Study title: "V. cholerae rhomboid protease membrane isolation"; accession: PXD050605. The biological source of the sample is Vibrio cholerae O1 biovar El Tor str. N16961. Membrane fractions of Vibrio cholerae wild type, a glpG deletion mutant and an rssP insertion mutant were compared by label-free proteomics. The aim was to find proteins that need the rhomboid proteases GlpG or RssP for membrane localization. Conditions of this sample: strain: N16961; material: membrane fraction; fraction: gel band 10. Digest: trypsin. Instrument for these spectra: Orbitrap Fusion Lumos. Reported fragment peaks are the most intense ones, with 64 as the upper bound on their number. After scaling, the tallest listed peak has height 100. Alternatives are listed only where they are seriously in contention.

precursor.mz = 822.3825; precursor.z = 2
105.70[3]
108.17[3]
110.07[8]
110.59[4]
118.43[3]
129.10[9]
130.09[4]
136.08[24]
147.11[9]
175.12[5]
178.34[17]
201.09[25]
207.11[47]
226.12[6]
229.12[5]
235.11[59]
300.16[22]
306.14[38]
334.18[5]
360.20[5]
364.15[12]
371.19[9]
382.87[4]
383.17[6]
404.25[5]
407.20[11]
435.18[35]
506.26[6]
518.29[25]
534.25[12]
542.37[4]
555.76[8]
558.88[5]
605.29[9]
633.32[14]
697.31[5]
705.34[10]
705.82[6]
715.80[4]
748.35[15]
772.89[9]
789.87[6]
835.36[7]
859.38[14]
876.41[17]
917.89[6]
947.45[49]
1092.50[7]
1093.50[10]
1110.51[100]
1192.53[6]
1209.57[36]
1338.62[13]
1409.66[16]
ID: AYAEVYAQDDNKEK
Reliability: very high, 99%
Formula: C71H106N18O27
Theoretical neutral mass: 1642.7475 Da
Intensity explained: 85%
Cleavages seen: 11 of 13
Source protein: Catalase-peroxidase (katG, Q9KRS6)
Taxon: Vibrio cholerae
Identified fragments:
129.10  y1-H2O
130.09  y1-NH3
136.08  Y immonium
147.11  y1
201.09  int AE
207.11  a2
229.12  int EV
235.11  b2
300.16  int AEV
306.14  b3
334.18  int VYA
364.15  int YAE
404.25  y3
407.20  a4
435.18  b4
506.26  a5
518.29  y4
534.25  b5
555.76  y9 2+
605.29  y10 2+
633.32  y5
697.31  b6
705.34  y12 2+
748.35  y6
859.38  y7-NH3
876.41  y7
947.45  y8
1092.50  y9-H2O
1093.50  y9-H2O isotope
1110.51  y9
1192.53  y10-NH3
1209.57  y10
1338.62  y11
1409.66  y12